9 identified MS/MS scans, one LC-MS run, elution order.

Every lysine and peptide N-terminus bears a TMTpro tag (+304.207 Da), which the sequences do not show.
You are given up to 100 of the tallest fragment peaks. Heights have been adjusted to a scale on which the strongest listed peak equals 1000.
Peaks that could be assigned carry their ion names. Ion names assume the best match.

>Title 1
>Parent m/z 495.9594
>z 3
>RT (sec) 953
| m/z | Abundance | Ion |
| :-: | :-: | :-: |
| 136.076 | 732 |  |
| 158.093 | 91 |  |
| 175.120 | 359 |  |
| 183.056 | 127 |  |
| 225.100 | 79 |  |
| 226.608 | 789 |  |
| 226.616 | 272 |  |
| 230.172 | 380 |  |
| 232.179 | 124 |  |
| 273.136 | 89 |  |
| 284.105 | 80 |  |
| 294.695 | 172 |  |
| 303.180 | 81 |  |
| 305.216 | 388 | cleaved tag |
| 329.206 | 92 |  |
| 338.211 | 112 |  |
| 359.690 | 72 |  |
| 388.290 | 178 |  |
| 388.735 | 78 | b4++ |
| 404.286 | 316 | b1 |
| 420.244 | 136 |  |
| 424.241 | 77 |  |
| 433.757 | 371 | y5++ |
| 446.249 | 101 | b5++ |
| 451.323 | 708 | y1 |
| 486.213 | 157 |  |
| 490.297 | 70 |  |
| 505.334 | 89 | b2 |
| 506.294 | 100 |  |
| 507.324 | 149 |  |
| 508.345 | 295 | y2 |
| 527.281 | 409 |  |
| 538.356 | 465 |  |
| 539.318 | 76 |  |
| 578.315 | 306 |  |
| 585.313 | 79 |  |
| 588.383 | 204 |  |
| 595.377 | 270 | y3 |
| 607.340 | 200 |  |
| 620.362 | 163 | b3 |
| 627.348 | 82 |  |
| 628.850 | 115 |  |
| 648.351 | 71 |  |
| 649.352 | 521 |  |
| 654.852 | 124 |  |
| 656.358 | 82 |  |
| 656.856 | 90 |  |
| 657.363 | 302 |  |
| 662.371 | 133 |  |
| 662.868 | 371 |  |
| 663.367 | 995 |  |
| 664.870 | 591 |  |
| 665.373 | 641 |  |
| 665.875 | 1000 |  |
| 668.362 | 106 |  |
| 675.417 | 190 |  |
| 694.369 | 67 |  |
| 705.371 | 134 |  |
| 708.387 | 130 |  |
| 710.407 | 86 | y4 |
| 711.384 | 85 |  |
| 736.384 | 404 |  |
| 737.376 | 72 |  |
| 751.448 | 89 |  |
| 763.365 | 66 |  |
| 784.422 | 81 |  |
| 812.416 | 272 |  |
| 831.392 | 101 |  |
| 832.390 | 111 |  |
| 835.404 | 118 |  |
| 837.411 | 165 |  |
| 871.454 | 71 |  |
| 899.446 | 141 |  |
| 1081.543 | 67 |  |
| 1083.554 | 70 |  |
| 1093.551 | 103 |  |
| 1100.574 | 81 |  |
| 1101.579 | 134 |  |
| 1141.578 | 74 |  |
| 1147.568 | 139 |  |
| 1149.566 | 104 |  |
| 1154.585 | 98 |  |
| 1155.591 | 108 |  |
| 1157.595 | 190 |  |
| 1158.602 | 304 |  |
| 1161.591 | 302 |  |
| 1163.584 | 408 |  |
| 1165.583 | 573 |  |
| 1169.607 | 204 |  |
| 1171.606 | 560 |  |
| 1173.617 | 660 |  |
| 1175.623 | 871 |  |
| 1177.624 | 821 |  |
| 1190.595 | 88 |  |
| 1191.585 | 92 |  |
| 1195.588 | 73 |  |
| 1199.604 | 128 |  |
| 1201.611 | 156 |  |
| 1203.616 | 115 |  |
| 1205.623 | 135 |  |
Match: VTDRDSGK
Probability: 0.90
Mods: only the fixed ones; Molecular formula: C50[13C]14H110N14[15N]4O21; Calculated monoisotopic mass: 1484.8444 Da; Mass error: +8.0 ppm; Backbone bonds with an ion: 7 of 7; Taxon: Mus musculus; Measured neutral mass: 1484.856 Da

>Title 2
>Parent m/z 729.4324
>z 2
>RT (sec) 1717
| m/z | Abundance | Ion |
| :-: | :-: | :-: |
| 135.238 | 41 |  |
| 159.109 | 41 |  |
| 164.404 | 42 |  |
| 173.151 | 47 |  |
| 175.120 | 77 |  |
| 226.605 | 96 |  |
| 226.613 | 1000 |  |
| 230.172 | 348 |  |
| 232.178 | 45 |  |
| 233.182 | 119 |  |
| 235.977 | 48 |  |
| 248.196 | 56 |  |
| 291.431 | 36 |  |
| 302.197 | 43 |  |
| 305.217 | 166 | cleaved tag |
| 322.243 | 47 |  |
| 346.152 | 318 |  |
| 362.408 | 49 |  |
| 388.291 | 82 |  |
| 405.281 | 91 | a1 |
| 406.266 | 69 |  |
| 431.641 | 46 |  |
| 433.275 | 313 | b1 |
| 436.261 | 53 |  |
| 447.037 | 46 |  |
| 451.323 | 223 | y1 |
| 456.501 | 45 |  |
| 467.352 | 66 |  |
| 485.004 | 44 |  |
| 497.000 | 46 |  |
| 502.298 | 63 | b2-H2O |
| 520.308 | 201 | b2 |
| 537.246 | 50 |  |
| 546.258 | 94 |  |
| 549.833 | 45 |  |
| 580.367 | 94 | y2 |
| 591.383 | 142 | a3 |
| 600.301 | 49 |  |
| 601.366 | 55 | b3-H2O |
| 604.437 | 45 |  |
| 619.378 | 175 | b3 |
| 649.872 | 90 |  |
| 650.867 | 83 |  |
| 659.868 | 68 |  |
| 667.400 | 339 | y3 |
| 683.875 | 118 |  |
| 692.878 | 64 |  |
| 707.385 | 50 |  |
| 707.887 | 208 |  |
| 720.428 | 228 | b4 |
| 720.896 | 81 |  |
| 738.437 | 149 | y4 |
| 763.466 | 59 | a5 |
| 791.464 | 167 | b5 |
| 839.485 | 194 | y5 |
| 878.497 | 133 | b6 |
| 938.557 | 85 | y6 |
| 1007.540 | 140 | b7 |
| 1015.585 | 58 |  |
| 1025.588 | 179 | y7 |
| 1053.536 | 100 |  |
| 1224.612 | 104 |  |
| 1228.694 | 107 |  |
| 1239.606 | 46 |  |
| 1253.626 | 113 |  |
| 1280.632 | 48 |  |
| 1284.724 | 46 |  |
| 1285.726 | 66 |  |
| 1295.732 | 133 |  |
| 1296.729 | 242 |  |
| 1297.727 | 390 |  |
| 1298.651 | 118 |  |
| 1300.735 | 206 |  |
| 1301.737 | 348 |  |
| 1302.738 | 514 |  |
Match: QSVTASEK
Probability: 0.99
Mods: only the fixed ones; Molecular formula: C50[13C]14H110N12[15N]4O21; Calculated monoisotopic mass: 1456.8383 Da; Mass error: +8.2 ppm; Backbone bonds with an ion: 7 of 7; Taxon: Mus musculus; Measured neutral mass: 1456.850 Da

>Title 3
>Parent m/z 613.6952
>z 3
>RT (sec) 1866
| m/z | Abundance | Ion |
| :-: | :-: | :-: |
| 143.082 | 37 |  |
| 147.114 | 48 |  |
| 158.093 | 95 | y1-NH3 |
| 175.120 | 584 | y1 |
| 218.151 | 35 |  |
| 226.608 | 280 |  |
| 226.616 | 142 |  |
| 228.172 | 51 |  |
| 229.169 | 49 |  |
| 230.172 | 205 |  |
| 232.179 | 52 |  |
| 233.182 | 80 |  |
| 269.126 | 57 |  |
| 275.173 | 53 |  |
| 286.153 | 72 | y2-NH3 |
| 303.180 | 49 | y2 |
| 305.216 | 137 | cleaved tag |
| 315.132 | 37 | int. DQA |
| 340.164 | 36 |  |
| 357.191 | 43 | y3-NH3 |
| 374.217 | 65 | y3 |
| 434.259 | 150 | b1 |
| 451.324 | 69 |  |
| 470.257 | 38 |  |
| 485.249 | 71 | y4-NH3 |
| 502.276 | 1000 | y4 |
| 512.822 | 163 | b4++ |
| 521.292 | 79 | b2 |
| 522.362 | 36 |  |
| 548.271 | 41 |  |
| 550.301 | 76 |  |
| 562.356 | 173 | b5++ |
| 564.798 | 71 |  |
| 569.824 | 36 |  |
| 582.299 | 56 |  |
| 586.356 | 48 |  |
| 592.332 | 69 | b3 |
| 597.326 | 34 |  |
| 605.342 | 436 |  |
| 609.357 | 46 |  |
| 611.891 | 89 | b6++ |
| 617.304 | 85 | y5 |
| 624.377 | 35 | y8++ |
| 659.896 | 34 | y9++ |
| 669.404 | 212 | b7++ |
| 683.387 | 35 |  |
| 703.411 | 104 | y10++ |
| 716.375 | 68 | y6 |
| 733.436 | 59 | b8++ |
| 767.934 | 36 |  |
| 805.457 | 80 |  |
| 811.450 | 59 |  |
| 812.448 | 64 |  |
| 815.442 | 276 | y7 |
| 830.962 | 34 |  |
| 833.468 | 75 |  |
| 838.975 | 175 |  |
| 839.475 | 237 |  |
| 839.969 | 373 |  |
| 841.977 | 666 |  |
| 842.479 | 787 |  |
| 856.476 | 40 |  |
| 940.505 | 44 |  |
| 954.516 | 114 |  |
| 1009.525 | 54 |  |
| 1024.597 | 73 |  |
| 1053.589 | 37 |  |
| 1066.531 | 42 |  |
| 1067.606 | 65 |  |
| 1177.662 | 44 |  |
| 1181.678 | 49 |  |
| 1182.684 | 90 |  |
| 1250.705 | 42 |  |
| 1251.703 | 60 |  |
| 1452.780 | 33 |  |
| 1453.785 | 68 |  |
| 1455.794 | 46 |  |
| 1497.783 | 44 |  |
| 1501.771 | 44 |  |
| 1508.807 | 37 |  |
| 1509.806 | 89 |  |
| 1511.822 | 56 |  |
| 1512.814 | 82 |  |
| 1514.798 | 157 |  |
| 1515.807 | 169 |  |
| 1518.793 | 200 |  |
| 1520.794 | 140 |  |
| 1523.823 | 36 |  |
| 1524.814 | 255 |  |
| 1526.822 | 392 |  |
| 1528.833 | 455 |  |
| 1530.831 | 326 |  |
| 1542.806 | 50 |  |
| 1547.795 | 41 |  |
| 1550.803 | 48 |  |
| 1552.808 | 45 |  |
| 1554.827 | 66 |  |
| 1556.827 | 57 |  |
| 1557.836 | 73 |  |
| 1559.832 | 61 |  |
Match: ESAKVVDQAQR
Probability: 0.99
Mods: only the fixed ones; Molecular formula: C66[13C]14H137N19[15N]4O25; Calculated monoisotopic mass: 1838.0507 Da; Mass error: +7.1 ppm; Backbone bonds with an ion: 10 of 10; Taxon: Mus musculus; Measured neutral mass: 1838.064 Da

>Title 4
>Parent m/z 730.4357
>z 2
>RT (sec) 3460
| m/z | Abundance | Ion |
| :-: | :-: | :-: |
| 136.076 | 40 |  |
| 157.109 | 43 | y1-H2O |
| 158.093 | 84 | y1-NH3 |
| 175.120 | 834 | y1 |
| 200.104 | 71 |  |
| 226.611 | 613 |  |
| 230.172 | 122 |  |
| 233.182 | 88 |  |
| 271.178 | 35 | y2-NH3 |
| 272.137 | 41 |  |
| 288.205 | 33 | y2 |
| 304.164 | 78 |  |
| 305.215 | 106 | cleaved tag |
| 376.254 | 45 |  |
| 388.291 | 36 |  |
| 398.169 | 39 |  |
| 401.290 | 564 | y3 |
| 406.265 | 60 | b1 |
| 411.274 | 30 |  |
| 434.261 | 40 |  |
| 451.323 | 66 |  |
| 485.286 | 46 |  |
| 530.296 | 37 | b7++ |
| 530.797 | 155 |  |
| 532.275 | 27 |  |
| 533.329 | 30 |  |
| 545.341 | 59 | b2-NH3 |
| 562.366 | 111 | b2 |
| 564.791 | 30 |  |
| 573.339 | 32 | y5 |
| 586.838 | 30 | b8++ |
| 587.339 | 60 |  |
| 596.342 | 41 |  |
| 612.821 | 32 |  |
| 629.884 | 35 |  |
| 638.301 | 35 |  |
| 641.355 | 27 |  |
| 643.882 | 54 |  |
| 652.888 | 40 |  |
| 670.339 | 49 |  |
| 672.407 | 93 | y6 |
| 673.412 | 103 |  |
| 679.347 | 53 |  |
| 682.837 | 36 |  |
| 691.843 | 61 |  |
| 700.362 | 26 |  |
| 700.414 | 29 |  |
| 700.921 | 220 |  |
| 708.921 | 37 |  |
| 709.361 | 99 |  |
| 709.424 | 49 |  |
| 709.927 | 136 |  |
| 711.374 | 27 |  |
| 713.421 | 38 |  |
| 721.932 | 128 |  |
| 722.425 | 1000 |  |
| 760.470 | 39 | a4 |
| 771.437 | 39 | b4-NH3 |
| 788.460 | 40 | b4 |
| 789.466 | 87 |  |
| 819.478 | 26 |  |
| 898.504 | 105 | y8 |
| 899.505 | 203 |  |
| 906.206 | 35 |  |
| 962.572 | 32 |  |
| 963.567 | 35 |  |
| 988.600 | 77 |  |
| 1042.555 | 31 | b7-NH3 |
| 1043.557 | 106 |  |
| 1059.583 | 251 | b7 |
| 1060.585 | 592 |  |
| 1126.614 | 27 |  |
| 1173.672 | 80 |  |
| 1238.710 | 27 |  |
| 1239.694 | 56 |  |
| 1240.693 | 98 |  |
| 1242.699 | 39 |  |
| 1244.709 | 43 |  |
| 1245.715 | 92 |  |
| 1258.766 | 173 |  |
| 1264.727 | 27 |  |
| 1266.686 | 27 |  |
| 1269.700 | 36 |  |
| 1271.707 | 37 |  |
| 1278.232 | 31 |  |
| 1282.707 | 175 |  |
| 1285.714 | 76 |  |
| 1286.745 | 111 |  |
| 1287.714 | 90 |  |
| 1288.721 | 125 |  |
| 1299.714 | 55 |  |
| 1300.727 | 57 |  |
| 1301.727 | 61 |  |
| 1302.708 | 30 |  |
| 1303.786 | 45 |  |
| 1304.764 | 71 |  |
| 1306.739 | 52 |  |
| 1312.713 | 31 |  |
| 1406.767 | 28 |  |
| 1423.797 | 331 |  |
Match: TRPEVGDLLR
Probability: 0.99
Mods: only the fixed ones; Molecular formula: C57[13C]7H111N17[15N]2O19; Calculated monoisotopic mass: 1458.8479 Da; Mass error: +6.1 ppm; Backbone bonds with an ion: 7 of 9; Taxon: Mus musculus; Measured neutral mass: 1458.857 Da

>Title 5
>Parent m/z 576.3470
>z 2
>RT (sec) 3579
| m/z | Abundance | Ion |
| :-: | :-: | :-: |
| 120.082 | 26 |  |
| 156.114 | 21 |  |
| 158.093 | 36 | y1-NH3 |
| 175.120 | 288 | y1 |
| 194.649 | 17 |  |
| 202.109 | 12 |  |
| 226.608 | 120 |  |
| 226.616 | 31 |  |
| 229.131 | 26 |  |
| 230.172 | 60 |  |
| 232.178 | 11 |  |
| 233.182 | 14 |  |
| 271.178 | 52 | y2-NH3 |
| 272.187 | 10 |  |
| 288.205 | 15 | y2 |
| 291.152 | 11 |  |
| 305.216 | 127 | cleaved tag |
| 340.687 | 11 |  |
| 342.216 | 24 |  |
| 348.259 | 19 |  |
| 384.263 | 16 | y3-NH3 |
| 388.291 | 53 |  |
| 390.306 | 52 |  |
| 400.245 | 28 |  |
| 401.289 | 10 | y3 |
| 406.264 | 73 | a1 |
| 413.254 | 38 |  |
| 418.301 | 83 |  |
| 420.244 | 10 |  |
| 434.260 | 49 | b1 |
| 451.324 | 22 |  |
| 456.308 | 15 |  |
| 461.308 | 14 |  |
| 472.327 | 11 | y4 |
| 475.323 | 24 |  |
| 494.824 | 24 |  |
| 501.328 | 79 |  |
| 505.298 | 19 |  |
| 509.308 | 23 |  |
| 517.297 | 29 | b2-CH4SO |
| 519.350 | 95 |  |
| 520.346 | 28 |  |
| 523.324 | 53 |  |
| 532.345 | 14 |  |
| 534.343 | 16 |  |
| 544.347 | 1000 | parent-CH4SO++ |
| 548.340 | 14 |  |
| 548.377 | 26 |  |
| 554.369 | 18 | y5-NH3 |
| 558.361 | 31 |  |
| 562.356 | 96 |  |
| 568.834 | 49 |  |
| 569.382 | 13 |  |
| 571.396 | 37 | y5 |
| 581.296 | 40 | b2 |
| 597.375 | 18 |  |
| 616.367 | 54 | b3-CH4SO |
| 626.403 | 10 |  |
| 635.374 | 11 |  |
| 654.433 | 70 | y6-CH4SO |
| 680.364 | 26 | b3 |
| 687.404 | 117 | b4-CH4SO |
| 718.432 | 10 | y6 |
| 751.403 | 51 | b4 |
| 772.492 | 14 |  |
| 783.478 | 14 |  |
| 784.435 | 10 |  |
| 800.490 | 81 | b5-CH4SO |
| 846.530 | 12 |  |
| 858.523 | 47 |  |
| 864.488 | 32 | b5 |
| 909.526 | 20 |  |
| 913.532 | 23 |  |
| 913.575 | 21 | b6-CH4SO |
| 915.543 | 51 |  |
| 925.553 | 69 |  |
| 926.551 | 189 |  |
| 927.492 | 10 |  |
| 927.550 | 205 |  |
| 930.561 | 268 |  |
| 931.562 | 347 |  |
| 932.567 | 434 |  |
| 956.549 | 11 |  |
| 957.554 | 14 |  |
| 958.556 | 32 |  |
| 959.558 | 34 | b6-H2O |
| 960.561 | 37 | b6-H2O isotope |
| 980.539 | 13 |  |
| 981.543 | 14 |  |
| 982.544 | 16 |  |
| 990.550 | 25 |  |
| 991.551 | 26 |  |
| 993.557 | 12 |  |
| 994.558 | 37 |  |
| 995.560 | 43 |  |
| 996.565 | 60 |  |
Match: EM[Oxidation]VALLR
Probability: 0.90
Mods: oxidation on M2; Molecular formula: C44[13C]7H91N11[15N]2O14S; Calculated monoisotopic mass: 1150.6705 Da; Mass error: +7.8 ppm; Backbone bonds with an ion: 6 of 6; Taxon: Mus musculus; Measured neutral mass: 1150.679 Da

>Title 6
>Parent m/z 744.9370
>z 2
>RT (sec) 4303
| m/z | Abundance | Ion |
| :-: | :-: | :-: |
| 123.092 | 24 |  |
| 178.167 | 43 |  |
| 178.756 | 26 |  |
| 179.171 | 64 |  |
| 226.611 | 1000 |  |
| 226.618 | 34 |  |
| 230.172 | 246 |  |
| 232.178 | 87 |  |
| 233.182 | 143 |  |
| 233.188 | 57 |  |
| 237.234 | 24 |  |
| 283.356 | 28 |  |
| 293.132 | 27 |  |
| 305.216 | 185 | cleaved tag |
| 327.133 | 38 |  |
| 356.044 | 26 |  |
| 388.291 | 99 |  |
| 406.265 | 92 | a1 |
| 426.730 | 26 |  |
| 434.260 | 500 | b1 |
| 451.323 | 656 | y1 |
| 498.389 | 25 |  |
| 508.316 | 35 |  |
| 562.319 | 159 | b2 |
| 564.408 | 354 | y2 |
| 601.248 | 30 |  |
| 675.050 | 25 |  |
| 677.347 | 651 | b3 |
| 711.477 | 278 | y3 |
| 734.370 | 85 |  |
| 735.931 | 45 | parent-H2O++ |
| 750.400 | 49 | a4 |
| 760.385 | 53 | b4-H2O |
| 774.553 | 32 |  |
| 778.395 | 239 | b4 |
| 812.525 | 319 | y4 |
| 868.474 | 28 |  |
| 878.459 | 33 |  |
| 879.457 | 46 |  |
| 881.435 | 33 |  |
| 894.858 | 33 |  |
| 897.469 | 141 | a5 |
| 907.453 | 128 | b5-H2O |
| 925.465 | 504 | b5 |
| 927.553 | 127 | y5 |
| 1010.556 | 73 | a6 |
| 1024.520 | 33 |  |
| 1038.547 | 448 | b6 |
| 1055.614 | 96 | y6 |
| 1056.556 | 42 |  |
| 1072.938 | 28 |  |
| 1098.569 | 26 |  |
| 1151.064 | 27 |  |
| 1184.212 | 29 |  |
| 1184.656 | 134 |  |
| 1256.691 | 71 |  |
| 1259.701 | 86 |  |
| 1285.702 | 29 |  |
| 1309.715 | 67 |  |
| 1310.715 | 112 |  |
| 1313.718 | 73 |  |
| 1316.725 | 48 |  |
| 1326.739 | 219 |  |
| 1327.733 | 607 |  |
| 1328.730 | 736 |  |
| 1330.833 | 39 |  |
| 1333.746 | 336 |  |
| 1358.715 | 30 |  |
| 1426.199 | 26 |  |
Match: EQDTFLK
Probability: 0.99
Mods: only the fixed ones; Molecular formula: C55[13C]14H111N11[15N]4O20; Calculated monoisotopic mass: 1487.8481 Da; Mass error: +7.6 ppm; Backbone bonds with an ion: 6 of 6; Taxon: Mus musculus; Measured neutral mass: 1487.859 Da

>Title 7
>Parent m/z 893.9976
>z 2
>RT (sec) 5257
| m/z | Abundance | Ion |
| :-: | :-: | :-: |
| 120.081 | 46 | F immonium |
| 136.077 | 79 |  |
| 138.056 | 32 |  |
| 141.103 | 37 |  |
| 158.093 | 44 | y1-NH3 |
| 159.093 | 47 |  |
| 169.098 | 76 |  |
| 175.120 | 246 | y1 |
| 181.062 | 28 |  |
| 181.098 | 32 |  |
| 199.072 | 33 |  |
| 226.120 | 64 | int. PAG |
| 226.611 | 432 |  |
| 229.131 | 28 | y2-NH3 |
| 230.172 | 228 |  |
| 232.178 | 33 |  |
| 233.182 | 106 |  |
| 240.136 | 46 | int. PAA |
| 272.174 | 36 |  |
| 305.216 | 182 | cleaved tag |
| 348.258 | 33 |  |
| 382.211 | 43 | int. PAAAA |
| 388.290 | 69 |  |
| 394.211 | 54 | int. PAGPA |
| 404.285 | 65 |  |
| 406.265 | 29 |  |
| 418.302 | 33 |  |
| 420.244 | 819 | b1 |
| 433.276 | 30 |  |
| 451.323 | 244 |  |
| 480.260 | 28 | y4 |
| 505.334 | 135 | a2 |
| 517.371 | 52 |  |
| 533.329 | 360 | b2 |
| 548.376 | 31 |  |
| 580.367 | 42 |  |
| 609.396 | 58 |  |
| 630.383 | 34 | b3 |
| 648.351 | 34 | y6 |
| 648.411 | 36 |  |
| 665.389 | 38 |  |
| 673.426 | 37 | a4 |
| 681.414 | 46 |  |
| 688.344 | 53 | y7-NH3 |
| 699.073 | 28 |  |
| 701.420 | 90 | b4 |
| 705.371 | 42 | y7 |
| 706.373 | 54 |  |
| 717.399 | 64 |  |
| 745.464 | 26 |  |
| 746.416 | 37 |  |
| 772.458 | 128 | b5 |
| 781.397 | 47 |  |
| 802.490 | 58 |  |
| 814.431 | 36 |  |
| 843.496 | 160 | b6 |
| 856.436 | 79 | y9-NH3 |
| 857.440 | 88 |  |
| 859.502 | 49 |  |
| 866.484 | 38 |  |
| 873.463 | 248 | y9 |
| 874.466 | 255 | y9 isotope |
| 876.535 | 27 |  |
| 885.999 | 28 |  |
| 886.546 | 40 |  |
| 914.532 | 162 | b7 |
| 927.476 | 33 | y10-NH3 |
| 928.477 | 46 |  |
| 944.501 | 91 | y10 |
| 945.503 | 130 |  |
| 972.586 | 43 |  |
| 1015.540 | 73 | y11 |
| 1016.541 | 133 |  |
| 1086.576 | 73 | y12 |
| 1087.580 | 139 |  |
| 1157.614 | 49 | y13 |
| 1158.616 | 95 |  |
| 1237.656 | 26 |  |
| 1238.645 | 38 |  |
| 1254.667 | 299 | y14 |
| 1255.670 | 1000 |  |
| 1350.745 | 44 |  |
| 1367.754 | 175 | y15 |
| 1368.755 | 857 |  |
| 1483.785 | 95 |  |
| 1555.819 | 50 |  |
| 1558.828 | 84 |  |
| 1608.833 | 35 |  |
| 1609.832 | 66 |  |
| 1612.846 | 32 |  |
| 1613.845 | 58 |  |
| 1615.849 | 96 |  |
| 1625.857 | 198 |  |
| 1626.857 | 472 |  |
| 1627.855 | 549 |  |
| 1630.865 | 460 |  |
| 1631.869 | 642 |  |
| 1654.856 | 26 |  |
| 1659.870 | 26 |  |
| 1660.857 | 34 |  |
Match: DLPAAAAPAGPASFAR
Probability: 0.99
Mods: only the fixed ones; Molecular formula: C74[13C]7H128N20[15N]2O23; Calculated monoisotopic mass: 1785.9698 Da; Mass error: +6.1 ppm; Backbone bonds with an ion: 11 of 15; Measured neutral mass: 1785.981 Da

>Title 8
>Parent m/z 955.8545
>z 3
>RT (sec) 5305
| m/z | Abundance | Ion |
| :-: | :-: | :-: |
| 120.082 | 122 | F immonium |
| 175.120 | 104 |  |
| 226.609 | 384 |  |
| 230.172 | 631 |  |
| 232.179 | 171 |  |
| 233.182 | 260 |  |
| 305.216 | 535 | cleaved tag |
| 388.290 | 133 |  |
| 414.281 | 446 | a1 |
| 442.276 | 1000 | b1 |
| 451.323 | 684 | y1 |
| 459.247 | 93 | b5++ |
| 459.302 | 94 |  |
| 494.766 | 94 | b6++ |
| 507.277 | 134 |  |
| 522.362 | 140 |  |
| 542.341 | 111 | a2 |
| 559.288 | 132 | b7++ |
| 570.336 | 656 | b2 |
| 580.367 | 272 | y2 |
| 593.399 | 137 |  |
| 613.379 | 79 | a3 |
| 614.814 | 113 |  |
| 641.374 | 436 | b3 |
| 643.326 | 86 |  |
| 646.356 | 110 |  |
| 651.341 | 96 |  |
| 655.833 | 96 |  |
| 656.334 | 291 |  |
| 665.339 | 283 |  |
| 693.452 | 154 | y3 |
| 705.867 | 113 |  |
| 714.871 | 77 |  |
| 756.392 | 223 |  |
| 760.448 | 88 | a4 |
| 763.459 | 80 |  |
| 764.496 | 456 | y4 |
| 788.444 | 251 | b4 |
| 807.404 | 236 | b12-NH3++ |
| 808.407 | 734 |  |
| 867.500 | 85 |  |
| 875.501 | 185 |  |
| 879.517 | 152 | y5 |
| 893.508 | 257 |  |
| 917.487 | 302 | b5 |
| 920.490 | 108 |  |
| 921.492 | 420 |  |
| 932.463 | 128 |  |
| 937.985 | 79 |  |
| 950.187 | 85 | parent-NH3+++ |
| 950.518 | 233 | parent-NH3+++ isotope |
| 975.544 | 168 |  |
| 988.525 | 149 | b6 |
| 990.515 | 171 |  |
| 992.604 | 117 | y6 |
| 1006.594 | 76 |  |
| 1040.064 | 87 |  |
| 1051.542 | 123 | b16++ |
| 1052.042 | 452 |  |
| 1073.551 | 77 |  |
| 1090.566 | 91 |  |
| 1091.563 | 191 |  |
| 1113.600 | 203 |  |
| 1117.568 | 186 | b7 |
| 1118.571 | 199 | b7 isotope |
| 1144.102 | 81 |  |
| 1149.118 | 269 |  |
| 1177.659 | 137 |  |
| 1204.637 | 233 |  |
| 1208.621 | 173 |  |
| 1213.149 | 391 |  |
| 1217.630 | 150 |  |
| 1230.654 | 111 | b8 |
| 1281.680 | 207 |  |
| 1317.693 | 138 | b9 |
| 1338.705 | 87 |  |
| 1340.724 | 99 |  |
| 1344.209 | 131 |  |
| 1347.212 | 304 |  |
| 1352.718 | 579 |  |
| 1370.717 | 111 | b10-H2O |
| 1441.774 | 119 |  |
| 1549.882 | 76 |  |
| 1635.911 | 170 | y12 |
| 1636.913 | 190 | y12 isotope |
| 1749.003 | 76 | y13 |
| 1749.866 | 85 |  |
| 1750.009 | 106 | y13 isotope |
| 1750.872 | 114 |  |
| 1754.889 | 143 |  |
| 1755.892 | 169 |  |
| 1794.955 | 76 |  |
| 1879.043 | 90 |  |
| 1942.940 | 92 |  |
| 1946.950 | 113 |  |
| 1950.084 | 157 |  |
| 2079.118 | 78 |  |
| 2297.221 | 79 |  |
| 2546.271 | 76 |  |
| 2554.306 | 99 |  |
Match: HQAFEAELSANQSRIDALEK
Probability: 0.99
Mods: only the fixed ones; Molecular formula: C112[13C]14H203N31[15N]4O40; Calculated monoisotopic mass: 2864.5278 Da; Mass error: +4.8 ppm; Backbone bonds with an ion: 15 of 19; Taxon: Mus musculus; Measured neutral mass: 2864.542 Da

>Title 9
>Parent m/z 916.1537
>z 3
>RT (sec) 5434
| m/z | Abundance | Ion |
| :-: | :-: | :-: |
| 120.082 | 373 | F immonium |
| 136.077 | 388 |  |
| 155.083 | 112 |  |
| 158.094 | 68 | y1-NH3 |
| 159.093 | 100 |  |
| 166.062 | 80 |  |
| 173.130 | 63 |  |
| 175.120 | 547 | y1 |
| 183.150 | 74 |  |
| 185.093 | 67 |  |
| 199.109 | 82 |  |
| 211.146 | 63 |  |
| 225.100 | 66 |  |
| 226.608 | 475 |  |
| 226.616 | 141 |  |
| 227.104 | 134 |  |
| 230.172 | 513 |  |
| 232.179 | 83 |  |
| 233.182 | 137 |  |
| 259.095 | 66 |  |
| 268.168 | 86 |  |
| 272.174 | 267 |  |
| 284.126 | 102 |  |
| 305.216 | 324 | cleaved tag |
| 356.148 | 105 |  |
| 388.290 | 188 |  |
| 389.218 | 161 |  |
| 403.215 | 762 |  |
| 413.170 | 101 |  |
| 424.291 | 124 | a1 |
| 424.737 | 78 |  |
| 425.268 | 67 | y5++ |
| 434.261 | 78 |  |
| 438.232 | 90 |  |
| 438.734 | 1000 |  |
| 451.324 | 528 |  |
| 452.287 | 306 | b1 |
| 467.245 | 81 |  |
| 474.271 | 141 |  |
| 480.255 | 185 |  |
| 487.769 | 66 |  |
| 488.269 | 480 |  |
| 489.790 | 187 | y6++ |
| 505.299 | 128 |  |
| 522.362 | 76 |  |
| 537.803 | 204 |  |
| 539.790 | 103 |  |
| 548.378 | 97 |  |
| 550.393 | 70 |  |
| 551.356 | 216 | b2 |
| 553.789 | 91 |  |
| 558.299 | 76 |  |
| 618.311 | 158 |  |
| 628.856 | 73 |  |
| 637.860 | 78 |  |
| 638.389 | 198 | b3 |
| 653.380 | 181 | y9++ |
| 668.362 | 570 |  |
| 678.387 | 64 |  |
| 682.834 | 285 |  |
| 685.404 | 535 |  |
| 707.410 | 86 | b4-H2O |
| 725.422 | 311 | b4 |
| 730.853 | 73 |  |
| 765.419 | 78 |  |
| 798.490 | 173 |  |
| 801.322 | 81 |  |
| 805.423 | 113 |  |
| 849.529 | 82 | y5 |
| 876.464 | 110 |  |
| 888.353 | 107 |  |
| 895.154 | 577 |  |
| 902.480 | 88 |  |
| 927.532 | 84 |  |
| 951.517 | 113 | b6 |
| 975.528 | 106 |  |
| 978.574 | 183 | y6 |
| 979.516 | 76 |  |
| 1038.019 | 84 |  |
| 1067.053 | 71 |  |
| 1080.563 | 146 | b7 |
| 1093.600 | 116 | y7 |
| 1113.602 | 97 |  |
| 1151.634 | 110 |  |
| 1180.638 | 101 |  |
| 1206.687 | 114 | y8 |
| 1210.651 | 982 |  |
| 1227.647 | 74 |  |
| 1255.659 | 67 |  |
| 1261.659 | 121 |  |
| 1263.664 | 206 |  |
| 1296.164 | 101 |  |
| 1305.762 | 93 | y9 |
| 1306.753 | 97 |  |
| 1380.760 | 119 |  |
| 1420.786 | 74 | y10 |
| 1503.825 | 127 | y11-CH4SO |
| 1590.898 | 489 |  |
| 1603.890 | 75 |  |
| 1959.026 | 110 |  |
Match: FVSSPEEVM[Oxidation]DVIDEGKANR
Probability: 0.99
Mods: oxidation on M9; Molecular formula: C106[13C]14H194N26[15N]4O40S; Calculated monoisotopic mass: 2745.4140 Da; Mass error: +9.2 ppm; Backbone bonds with an ion: 13 of 18; Measured neutral mass: 2745.439 Da

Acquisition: In terms of species, the sample is from Mus musculus. Proteolysis: trypsin. Acquisition: HCD on Orbitrap Exploris 480.